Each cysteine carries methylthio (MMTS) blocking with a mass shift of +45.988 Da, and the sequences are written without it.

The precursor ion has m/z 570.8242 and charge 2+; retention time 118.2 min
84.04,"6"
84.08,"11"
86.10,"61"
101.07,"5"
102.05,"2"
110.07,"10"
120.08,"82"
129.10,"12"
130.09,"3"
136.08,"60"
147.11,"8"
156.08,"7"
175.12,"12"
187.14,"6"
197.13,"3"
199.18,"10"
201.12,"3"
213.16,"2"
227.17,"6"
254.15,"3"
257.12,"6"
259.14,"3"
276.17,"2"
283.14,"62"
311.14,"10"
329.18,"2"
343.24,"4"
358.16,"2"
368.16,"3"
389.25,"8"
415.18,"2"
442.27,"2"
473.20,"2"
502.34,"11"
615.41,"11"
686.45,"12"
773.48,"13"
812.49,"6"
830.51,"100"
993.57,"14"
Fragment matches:
- 86.10: imm L/I
- 120.08: imm F
- 136.08: imm Y
- 175.12: y1
- 199.18: int(LL-CO)
- 227.17: int(LL)
- 259.14: y2-NH3
- 276.17: y2
- 283.14: a2
- 311.14: b2
- 329.18: int(GSAL)
- 368.16: b3
- 389.25: y3
- 502.34: y4
- 615.41: y5
- 686.45: y6
- 773.48: y7
- 812.49: y8-H2O
- 830.51: y8
- 993.57: y9
Putative peptide: FYGSALLITR (99%)
PTMs: none
Calculated mass: 1139.6339 Da
Mass error: -0.0 ppm
Share of listed intensity explained: 83%
Bonds covered: 9 of 9
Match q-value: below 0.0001
From protein: Nucleoporin NUP157 (NUP157, P40064)
Taxon: Saccharomyces cerevisiae
Precursor neutral mass: 1139.634 Da

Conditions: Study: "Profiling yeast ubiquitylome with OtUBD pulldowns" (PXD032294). The analysed material came from Saccharomyces cerevisiae. Recorded for this sample: material: whole cell lysate, affinity pulldown eluate; medium: YPD; time: mid-exponential phase. The protease used was trypsin. What were the spectra measured on? Q Exactive.